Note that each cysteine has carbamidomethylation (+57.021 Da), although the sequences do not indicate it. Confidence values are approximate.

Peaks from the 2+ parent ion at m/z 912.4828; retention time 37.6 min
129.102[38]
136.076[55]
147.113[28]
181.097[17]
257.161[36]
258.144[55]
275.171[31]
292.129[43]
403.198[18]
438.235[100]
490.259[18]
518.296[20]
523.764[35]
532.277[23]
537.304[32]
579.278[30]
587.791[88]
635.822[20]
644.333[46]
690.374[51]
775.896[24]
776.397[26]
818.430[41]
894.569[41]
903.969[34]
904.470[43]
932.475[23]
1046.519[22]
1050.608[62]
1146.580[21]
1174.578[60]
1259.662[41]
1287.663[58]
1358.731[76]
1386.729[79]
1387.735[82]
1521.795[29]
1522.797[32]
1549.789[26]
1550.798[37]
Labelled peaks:
mz,ion
129.102,y1-H2O
136.076,Y immonium
147.113,y1
257.161,y2-H2O
258.144,y2-NH3
275.171,y2
292.129,internal YQ
438.235,y3
490.259,b3
523.764,b8^2
537.304,y4
579.278,b9-NH3^2
587.791,b9^2
635.822,b10-NH3^2
644.333,b10^2
690.374,b5
818.430,b6
903.969,prec-NH3^2
904.470,prec-NH3^2 isotope
932.475,b7
1046.519,b8
1146.580,a9
1174.578,b9
1259.662,a10
1287.663,b10
1358.731,a11
1386.729,b11
1387.735,b11 isotope
1521.795,a12
1522.797,a12 isotope
1549.789,b12
1550.798,b12 isotope
Potential peptides: {"RWFSIQNNQLVYQK": "secure, 99%"}
Monoisotopic mass: 1822.9479 Da
Intensity explained: 86%
Bonds covered: 10 of 13
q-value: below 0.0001
Protein match: Arf-GAP with coiled-coil, ANK repeat and PH domain-containing protein 2 (ACAP2, Q15057)
Taxon: Homo sapiens
Neutral mass: 1822.951 Da
Stretches of unproven order: R1-F3, S4-I5

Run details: The material is from Homo sapiens. The sample: strain: HEK293T; material: cells; treatment: paclitaxel (mitotic arrest); time: mitosis; medium: DMEM with 10% fetal bovine serum; extract: anti-FLAG immunoprecipitation, in-gel digest. Proteolysis: trypsin. Recorded with HCD fragmentation (instrument: Q Exactive HF).